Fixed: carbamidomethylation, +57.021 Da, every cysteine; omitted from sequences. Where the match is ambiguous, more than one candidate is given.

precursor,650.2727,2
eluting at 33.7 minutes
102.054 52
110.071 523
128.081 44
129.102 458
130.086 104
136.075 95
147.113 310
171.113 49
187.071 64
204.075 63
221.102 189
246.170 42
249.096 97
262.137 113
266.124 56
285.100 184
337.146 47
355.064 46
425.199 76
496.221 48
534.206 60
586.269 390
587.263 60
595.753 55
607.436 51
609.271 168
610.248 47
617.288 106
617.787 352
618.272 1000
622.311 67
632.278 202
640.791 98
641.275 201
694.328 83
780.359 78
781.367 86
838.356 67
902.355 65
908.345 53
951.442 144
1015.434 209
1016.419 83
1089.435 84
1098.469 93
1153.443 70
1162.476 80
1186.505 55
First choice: HM(ox)IM(ox)SNEYDK
Match confidence: high
Lower-ranked matches: none in contention
Chemical formula: C53H82N14O20S2 | Error: +2.9 ppm | Bond coverage: 6 of 9 | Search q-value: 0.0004 | From protein: Na(+)-translocating NADH-quinone reductase subunit A (nqrA, A0A412NXR9) | Location: 376-385 | Organism: Bacteroides intestinalis | Residues whose order the peaks leave open: M4-E7
Ion assignments: {"y1": 147.113, "y2": 262.137, "y3": 425.199, "y7": 902.355, "y8": 1015.434, "y9": 1162.476, "b2": 285.100, "b9": 1153.443, "y1-H2O": 129.102, "y1-NH3": 130.086, "y7-CH4SO": 838.356, "y8-CH4SO": 951.442, "y9-CH4SO": 1098.469, "b2-CH4SO": 221.102, "precursor-CH4SO++": 618.272, "precursor-H2O++": 641.275, "imm. E": 102.054, "imm. H": 110.071, "imm. Y": 136.075}

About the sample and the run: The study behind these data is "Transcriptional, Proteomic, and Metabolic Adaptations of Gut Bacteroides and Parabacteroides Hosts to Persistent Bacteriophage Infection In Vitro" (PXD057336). Peptides were generated by digestion with trypsin. Instrument and fragmentation method: Orbitrap Exploris 480, HCD.